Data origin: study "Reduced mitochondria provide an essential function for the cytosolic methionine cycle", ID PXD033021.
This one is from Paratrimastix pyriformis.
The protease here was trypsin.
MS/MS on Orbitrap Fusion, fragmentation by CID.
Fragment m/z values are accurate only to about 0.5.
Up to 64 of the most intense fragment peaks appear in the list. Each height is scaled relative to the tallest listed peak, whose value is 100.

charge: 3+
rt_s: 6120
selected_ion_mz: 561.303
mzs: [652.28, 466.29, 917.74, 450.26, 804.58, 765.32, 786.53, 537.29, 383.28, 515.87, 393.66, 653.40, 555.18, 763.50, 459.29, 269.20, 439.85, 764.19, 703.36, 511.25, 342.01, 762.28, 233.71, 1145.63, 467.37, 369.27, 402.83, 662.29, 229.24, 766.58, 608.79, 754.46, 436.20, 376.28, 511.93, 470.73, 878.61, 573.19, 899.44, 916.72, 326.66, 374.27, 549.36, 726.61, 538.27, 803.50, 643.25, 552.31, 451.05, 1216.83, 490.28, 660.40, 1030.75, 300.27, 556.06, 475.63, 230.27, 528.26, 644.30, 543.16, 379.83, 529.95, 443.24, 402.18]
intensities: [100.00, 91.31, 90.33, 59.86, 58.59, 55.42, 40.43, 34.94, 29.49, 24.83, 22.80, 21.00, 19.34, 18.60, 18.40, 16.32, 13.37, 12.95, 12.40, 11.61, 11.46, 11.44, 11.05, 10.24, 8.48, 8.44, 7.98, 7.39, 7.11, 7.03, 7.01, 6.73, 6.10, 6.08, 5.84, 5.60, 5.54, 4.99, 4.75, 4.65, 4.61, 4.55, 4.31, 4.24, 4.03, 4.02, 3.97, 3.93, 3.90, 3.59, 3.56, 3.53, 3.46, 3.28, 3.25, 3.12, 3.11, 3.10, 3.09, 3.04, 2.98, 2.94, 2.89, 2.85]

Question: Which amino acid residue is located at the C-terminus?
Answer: R = arginine.

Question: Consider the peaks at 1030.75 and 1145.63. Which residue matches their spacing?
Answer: The gap amounts to 114.88; the matching residue is aspartate (D) at residue mass 115.03.

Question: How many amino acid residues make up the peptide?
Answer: The peptide has 12 residues.

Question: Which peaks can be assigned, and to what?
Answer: y4(2+) 233.71; y5(2+) 269.20; y6(2+) 326.66; y3 369.27; y7(2+) 383.28; y8(2+) 439.85; b5(2+) 459.29; y4 466.29; y4+i 467.37; y9(2+) 490.28; b6(2+) 515.87; a2 528.26; y5 537.29; y6 652.28; y6+i 653.40; b3 703.36; b11(2+) 754.46; y7 765.32; b4-H2O 786.53; b4 804.58; y8 878.61; b5-H2O 899.44; b5 917.74; b6 1030.75; b7 1145.63; b8 1216.83

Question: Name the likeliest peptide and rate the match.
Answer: (tmt)-YYFTIIDAPGHR
Chance of being right: 99%